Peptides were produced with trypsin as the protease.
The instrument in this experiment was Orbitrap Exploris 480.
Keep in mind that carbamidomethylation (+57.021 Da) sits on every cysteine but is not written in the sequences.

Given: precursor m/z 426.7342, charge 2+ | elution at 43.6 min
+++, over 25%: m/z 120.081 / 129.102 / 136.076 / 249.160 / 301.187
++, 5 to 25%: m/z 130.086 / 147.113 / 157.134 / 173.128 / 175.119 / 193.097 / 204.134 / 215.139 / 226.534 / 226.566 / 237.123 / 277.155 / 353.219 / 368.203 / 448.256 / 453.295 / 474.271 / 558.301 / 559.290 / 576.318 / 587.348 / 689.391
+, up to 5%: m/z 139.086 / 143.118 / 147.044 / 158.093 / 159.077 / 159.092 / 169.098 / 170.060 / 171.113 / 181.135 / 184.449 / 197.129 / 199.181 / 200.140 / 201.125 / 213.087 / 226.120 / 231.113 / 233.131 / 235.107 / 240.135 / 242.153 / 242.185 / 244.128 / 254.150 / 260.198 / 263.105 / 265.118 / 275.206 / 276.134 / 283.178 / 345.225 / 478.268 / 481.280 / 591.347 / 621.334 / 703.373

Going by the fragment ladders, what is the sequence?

Precursor at m/z 426.7342 and 2+, hence neutral mass 851.454 Da.

For the y series, read from the C-terminus and start from water plus a proton (19.018):
y1 147.113: +128.095 = K
y2 204.134: +57.021 = G
y3 301.187: +97.053 = P
y4 448.256: +147.069 = F
y5 576.318: +128.062 = Q
Final y -> MH+: 276.14 = perhaps L/I + Y (order unknown)

Sequence with mass gaps: {276.14}QFPGK.

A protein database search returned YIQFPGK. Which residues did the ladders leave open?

276.14: YI, 276.147 by calculation
The peptide's calculated mass is 851.454 Da.

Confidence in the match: 99%
Fragment ions:
147.113 → y1
204.134 → y2
301.187 → y3
448.256 → y4
576.318 → y5
277.155 → b2
129.102 → y1-H2O
130.086 → y1-NH3
283.178 → y3-H2O
559.290 → y5-NH3
249.160 → a2
276.134 → int. QF
120.081 → immonium F
136.076 → immonium Y